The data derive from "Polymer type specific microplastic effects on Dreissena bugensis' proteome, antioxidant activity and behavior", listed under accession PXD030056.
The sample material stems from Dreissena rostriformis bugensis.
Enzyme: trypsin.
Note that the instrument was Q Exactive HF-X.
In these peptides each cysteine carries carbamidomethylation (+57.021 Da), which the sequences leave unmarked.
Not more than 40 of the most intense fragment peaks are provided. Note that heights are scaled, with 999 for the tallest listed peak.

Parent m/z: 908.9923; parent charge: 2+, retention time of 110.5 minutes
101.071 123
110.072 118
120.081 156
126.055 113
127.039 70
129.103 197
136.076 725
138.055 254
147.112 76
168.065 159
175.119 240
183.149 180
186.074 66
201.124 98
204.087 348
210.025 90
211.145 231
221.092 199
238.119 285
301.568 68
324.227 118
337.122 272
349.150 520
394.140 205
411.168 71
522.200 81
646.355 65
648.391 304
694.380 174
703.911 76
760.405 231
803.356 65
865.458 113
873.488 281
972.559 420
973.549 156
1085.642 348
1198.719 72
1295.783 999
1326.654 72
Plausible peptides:
#1 [+42.0106]-MYGQPIIVLNQNTKR: 0.99
Formula: C80H133N23O23S
Mass error: +1.9 ppm
Matched intensity: 67%
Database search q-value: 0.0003
Measured neutral mass: 1815.970 Da
Order not fixed by the main ion series: M1-Y2, Q11-K14
Assigned peaks:
immonium Q: 101.071
immonium Y: 136.076
y1: 175.119
internal-PI-CO: 183.149
internal-PI: 211.145
internal-YG: 221.092
internal-PII: 324.227
b2: 337.122
internal-YGQ: 349.150
b3: 394.140
b4: 522.200
y5: 646.355
y11²⁺: 648.391
y12-NH3²⁺: 703.911
y6: 760.405
y7: 873.488
y8: 972.559
y9: 1085.642
y10: 1198.719
y11: 1295.783